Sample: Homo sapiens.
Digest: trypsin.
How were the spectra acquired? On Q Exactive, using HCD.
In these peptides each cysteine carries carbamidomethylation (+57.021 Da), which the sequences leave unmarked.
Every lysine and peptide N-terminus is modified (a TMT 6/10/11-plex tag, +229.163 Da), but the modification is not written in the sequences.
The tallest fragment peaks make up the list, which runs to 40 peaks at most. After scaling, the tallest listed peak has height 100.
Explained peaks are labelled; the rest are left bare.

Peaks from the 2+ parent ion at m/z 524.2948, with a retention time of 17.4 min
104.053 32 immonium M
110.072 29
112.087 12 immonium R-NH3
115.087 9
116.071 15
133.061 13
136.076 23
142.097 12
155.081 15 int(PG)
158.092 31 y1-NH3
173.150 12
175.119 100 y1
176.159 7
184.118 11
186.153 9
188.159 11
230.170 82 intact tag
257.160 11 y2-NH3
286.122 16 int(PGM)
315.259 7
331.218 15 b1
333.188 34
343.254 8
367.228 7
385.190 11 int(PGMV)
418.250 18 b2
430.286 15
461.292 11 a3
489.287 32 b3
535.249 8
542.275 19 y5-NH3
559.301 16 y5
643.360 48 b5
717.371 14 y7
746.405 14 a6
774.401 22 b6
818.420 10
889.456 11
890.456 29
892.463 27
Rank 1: TSAPGMVR (high, 99%)
Monoisotopic mass: 1046.5746 Da | Explained intensity: 63% | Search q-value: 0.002 | Source protein: Collagen alpha-1(XII) chain (COL12A1, Q99715) | Protein's organism: Homo sapiens | Stretches of unproven order: P4-G5